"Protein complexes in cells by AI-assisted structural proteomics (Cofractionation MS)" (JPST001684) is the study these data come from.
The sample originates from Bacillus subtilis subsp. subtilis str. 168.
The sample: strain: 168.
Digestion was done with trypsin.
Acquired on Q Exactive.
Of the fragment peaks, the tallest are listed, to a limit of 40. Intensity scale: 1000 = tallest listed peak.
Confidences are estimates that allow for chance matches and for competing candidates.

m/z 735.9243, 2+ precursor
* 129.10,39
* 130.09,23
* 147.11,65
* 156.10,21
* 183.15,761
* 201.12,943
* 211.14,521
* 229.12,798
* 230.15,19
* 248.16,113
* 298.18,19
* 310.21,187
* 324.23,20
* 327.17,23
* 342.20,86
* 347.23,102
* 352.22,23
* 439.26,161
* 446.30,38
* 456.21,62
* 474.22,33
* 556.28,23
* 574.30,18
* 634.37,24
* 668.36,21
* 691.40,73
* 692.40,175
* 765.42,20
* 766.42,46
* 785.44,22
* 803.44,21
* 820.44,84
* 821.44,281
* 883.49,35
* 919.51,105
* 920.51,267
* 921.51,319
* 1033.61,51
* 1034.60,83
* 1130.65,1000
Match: DILPIVEGSTVVTK (high, 99%)
Modified residues: none
Elemental formula: C66H115N15O22
Calculated monoisotopic mass: 1469.8341 Da
Share of listed intensity explained: 43%
Precursor neutral mass: 1469.834 Da
Order not shown by the fragments: D1-I2, S9-T10
Assigned peaks:
y1-H2O+: 129.10
y1-NH3+: 130.09
y1+: 147.11
a2+: 201.12
b2+: 229.12
y2-H2O+: 230.15
y2+: 248.16
internal PIV: 310.21
internal ILP: 324.23
b3+: 342.20
y3+: 347.23
b4+: 439.26
y4+: 446.30
y6+: 634.37
y7+: 691.40
y8+: 820.44
y9+: 919.51